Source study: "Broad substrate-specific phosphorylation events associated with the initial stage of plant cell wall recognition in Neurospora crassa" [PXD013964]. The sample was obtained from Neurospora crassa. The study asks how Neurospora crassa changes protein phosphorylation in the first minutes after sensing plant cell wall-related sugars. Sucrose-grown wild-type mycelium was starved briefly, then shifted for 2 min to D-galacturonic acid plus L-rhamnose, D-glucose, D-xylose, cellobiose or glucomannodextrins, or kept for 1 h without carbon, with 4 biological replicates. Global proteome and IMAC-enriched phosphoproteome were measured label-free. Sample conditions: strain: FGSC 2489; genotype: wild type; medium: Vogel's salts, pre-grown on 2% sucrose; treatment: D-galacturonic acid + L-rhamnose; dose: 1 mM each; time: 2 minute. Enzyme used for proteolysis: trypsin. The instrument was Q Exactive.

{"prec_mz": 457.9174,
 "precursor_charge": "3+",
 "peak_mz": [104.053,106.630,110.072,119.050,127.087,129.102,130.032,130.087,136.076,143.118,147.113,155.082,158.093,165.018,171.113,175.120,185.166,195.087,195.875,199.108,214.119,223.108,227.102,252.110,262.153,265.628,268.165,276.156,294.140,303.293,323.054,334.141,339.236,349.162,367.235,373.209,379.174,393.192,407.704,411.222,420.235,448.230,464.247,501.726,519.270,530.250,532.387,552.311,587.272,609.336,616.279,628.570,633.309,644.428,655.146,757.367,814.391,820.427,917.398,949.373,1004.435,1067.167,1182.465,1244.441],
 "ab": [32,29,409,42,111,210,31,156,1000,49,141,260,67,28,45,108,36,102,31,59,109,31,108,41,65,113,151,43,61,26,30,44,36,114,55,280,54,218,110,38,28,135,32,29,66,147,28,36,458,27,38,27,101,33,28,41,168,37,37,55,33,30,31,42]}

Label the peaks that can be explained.
110.072 imm. H, 127.087 a2, 129.102 y1-H2O, 130.087 y1-NH3, 147.113 y1, 155.082 b2, 268.165 b3, 276.156 y2, 349.162 internal-PNH, 367.235 b4, 373.209 y3, 448.230 internal-PNHV, 464.247 b5-NH3, 552.311 b6, 609.336 y5, 820.427 y7

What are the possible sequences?
PGLVNAPNHVPEK, 99%

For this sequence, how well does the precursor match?
The mass error is -0.2 ppm, as the calculated m/z is 457.9175.